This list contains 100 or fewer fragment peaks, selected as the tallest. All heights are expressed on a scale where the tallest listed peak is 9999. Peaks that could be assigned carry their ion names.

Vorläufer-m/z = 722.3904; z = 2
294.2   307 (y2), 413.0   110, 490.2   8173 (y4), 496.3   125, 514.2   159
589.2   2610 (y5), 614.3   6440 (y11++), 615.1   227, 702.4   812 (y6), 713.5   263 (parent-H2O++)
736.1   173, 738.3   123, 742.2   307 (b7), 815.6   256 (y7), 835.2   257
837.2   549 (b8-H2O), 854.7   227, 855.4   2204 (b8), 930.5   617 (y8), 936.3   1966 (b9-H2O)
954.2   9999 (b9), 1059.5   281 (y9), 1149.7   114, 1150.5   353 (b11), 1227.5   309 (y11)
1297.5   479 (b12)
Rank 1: DTPAEDLLVPVFK (prob. 99%)
Modifications: none
Calculated monoisotopic mass: 1442.7657 Da
Precursor error: +0.4 ppm
Source protein: acetyl-CoA C-acyltransferase (Os10g0457600, A3C5F4)
Neutral mass: 1442.766 Da
Stretches of unproven order: D1-T2, P3-A4, P10-V11

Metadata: Species: Oryza sativa. Experimental condition: material: undifferentiated cultured cells; extract: tryptic digest; fraction: SCX fraction 1. Proteins were subjected to digestion with trypsin. Measured on LTQ Orbitrap. Fragments were measured at unit resolution, so match them within 0.5 m/z.